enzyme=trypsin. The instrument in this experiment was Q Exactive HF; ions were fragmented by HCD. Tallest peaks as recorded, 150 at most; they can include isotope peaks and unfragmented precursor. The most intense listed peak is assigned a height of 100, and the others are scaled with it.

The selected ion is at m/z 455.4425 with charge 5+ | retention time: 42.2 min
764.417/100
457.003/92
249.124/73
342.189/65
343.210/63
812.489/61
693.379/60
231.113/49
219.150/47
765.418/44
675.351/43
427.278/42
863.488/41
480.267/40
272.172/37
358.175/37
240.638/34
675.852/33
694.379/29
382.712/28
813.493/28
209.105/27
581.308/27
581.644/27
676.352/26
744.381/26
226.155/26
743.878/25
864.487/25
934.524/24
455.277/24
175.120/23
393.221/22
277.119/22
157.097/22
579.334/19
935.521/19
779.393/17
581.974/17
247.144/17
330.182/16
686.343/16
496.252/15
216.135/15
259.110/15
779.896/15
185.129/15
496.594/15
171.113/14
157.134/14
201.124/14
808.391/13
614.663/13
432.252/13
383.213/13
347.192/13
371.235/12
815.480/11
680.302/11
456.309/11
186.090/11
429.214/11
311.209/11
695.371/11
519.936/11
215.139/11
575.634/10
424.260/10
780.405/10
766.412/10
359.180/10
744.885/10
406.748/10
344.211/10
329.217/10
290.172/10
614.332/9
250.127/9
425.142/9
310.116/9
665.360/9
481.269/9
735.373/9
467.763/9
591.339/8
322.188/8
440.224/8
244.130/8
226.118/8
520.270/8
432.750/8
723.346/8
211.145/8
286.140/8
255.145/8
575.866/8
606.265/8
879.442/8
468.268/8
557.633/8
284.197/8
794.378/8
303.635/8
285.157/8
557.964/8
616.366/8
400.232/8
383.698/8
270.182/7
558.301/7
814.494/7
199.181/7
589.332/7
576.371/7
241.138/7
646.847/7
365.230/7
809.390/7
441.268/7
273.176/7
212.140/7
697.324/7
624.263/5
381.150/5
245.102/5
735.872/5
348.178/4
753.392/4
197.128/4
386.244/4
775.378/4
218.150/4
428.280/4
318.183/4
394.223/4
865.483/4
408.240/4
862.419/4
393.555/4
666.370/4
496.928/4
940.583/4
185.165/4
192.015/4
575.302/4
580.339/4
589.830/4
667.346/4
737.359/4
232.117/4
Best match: VEFVALAHNDDKAVANVHAPR
Est. probability: 0.98
Runners-up: n/a
Modified residues: none
Elemental formula: C100H157N31O30
Calculated mass: 2272.1713 Da
Mass error: +2.1 ppm
Bonds covered: 11 of 20
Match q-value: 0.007
Measured neutral mass: 2272.176 Da
Cleavage: one end was not made by the enzyme
Labelled peaks:
| m/z | ion |
|---|---|
| 175.120 | y1+ |
| 201.124 | a2+ |
| 240.638 | y4++ |
| 241.138 | y4++ isotope |
| 255.145 | y2-NH3+ |
| 272.172 | y2+ |
| 273.176 | y2+ isotope |
| 284.197 | VAL internal |
| 285.157 | VAN internal |
| 290.172 | y5++ |
| 318.183 | FVA internal |
| 322.188 | LAH internal |
| 343.210 | y3+ |
| 344.211 | y3+ isotope |
| 347.192 | y6++ |
| 358.175 | b3-H2O+ |
| 359.180 | b3-H2O+ isotope |
| 382.712 | y7++ |
| 383.213 | y7++ isotope |
| 393.221 | y11+++ |
| 393.555 | y11+++ isotope |
| 432.252 | y8++ |
| 432.750 | y8++ isotope |
| 467.763 | y9++ |
| 468.268 | y9++ isotope |
| 480.267 | y4+ |
| 481.269 | y4+ isotope |
| 579.334 | y5+ |
| 580.339 | y5+ isotope |
| 589.332 | y11++ |
| 589.830 | y11++ isotope |
| 646.847 | y12++ |
| 693.379 | y6+ |
| 694.379 | y6+ isotope |
| 764.417 | y7+ |
| 765.418 | y7+ isotope |
| 863.488 | y8+ |
| 864.487 | y8+ isotope |
| 865.483 | y8+ 2nd isotope |
| 934.524 | y9+ |
| 935.521 | y9+ isotope |